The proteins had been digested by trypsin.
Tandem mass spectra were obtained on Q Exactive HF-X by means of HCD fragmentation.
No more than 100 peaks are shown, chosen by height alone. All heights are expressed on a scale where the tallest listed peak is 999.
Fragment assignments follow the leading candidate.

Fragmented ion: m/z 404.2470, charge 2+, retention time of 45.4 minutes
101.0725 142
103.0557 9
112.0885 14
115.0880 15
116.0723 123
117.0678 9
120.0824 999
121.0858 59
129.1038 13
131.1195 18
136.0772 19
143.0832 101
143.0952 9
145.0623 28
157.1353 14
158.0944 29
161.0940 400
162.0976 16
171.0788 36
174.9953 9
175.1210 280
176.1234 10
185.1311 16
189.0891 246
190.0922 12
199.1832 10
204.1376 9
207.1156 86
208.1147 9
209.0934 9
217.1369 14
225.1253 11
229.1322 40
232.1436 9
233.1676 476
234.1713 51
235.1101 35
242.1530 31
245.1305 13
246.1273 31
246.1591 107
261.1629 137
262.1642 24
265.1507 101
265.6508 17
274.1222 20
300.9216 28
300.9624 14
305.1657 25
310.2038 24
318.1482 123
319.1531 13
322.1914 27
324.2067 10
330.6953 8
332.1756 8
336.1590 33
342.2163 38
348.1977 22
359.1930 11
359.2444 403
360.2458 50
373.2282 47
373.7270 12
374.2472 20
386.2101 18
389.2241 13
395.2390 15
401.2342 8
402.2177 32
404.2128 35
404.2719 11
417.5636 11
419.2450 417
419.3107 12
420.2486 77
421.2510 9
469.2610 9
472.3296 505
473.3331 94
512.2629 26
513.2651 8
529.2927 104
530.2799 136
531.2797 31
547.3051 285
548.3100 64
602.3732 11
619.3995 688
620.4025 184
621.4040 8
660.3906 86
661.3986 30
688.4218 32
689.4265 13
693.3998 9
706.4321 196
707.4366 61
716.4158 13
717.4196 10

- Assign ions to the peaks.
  {"175.1210": "y1 +R", "246.1591": "y2 +A", "359.2444": "y3 +L", "472.3296": "y4 +L", "619.3995": "y5 +F", "310.2038": "y5++", "706.4321": "y6 +S", "189.0891": "b2 +TS", "336.1590": "b3 +F", "158.0944": "y1-NH3", "229.1322": "y2-NH3", "342.2163": "y3-NH3", "602.3732": "y5-NH3", "688.4218": "y6-H2O", "171.0788": "b2-H2O", "318.1482": "b3-H2O", "161.0940": "a2", "395.2390": "p-H2O++", "157.1353": "int. LA-CO", "185.1311": "int. LA", "207.1156": "int. SF-CO", "233.1676": "int. FL-CO", "235.1101": "int. SF", "261.1629": "int. FL", "348.1977": "int. SFL", "374.2472": "int. FLL", "112.0885": "imm R-NH3", "120.0824": "imm F", "121.0858": "imm F isotope", "162.0976": "a2 isotope", "176.1234": "y1 isotope", "190.0922": "b2 isotope", "234.1713": "int. FL-CO isotope", "262.1642": "int. FL isotope", "319.1531": "b3-H2O isotope", "360.2458": "y3 isotope", "473.3331": "y4 isotope", "620.4025": "y5 isotope", "621.4040": "y5 2nd isotope", "689.4265": "y6-H2O isotope", "707.4366": "y6 isotope"}

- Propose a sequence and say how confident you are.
  TSFLLAR
Assignment confidence: 99%

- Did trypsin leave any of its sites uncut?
  No missed cleavages.

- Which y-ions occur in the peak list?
  y1, y2, y3, y4, y5 and y6.